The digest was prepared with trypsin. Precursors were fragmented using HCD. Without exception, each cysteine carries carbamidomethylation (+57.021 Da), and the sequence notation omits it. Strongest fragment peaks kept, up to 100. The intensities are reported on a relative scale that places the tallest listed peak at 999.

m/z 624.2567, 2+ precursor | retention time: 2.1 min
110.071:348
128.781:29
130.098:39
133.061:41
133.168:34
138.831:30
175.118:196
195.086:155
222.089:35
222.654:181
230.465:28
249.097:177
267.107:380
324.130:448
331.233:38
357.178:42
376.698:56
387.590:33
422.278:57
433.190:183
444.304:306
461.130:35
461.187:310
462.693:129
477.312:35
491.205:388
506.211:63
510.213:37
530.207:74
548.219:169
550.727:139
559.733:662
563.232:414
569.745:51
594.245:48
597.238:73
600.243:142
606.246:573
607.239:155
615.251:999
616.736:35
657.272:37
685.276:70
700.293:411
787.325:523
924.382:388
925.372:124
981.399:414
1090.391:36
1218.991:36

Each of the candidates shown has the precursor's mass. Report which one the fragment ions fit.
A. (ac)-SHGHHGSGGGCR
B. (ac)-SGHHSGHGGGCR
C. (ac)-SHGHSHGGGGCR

Candidate C: (ac)-SHGHSHGGGGCR.

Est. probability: 99%
Peak assignments: y(1) (175.118) | y(5) (506.211) | y(6) (563.232) | y(7) (700.293) | y(8) (787.325) | y(9) (924.382) | y(9)++ (462.693) | y(10) (981.399) | y(10)++ (491.205) | y(11)++ (559.733) | b(2) (267.107) | b(3) (324.130) | b(4) (461.187) | b(5) (548.219) | b(6) (685.276) | y(11)-H2O++ (550.727) | b(2)-H2O (249.097) | b(5)-H2O (530.207) | a(4) (433.190) | p-H2O++ (615.251) | int. HG (195.086) | imm. H (110.071)